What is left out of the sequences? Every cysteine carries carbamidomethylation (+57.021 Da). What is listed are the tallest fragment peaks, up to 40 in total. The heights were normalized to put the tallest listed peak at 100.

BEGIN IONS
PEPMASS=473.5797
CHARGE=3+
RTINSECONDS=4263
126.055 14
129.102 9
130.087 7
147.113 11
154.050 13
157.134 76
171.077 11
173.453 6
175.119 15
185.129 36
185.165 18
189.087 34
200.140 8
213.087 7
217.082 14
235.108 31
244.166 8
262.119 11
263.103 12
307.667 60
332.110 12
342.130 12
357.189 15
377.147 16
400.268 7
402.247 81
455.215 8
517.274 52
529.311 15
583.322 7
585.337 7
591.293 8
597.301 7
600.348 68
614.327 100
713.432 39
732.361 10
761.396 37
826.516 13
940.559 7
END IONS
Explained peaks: y1 +K (147.113), y2 +P (244.166), y3 +R (400.268), y4 +E (529.311), y5 +A (600.348), y6 +L (713.432), y7 +L (826.516), y8 +N (940.559), b2 +SE (217.082), b3 +D (332.110), y1-H2O (129.102), y1-NH3 (130.087), y5-NH3 (583.322), a2 (189.087), internal AER (357.189), internal DFN (377.147)
Peptide: SEDFNLLAERPK
Confidence: secure, 99%
Modifications: none
Molecular formula: C62H99N17O21
Calculated mass: 1417.7201 Da
Precursor error: -2.0 ppm
Matched intensity: 30%
Backbone bonds with an ion: 10 of 11
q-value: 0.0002
From protein: dTDP-4-dehydrorhamnose reductase (rfbD, D5RFH7)
Location: 254-265
Protein's organism: Fusobacterium nucleatum
Observed mass: 1417.717 Da

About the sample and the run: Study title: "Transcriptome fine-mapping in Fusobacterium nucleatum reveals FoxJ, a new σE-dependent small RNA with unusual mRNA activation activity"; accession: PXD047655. This sample is of Fusobacterium nucleatum subsp. nucleatum ATCC 23726 origin. Sample conditions: strain: ATCC 23726; material: cells; genome: NZ_CP028109.1. The digest was prepared with trypsin. Instrument: Orbitrap Fusion (fragmentation by HCD).